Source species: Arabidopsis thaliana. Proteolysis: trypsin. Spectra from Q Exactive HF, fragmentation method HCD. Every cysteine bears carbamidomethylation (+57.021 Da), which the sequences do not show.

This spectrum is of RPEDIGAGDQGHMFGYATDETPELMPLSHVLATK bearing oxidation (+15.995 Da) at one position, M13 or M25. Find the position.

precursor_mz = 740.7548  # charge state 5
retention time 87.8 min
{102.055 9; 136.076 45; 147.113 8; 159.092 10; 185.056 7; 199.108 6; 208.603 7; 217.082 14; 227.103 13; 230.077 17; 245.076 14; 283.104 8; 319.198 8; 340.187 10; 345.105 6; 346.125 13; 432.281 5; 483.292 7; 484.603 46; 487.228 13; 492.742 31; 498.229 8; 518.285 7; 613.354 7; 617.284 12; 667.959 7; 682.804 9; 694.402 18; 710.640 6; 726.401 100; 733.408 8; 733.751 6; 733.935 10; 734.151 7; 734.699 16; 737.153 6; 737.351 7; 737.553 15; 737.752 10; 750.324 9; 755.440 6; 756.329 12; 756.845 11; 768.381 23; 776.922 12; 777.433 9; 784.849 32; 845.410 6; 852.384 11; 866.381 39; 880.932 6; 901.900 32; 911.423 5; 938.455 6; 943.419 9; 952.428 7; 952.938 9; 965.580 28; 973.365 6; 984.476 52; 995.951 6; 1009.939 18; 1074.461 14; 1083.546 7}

M25 bears the modification, and the peptide is RPEDIGAGDQGHMFGYATDETPELM[Oxidation]PLSHVLATK. Ion evidence (y13+++ at 484.603, y13++ at 726.401 and b16++ at 866.381) fits M25, not M13.

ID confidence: 99%
Fragment ions: y1 147.113; y3 319.198; y4 432.281; y7 755.440; y9 965.580; y9++ 483.292; y11++ 613.354; y13++ 726.401; y13+++ 484.603; y14++ 776.922; y14+++ 518.285; b4 498.229; b9 911.423; b12++ 617.284; b13++ 682.804; b15++ 784.849; b16++ 866.381; b17++ 901.900; b18++ 952.428; b19++ 1009.939; b20++ 1074.461; b21+++ 750.324; y13-CH4SO++ 694.402; b18-H2O++ 943.419; precursor-H2O^5 737.153; precursor-NH3^5 737.351; int. TP 199.108; int. TD 217.082; int. PE 227.103; int. ED 245.076; int. PEL 340.187; int. TDE 346.125; Imm-E 102.055; Imm-Y 136.076; precursor-NH3^5 iso1 737.553; precursor-NH3^5 iso2 737.752; b18++ iso1 952.938